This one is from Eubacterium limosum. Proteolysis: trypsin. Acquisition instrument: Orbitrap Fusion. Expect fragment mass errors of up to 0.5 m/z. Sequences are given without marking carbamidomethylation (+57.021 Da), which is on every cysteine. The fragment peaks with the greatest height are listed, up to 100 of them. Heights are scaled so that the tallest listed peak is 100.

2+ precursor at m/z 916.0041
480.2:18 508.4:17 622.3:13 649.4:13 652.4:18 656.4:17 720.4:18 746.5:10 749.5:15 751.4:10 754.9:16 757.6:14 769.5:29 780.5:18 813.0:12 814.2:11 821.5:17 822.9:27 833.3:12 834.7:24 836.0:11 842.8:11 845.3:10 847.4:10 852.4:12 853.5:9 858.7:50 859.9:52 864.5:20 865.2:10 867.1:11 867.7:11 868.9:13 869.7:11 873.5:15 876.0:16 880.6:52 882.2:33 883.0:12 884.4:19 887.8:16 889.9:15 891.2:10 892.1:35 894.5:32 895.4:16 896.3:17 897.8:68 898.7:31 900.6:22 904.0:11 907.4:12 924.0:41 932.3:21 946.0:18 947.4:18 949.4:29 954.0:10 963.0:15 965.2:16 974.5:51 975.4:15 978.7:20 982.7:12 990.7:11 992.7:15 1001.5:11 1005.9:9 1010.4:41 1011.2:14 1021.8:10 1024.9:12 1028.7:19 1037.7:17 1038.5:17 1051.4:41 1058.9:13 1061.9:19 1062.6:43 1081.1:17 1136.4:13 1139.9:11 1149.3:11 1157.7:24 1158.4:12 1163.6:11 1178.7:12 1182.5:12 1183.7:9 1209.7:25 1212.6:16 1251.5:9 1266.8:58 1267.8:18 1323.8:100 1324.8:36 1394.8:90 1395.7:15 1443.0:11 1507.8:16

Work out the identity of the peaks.
b5 = 508.4, b7 = 622.3, y5 = 649.4, y6 = 720.4, b8-H2O = 751.4, b8 = 769.5, y7 = 821.5, y16²⁺ = 859.9, y8 = 949.4, b10-H2O = 992.7, b10 = 1010.4, y9 = 1062.6, y10 = 1209.7, y11 = 1266.8, y11 M+1 = 1267.8, y12 = 1323.8, y12 M+1 = 1324.8, y13 = 1394.8, y13 M+1 = 1395.7, b14 = 1443.0, y14 = 1507.8

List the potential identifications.
IPLLAGGFIQTAEMIEK (prob. 99%)

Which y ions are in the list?
y5, y6, y7, y8, y9, y10, y11, y12, y13, y14 and y16.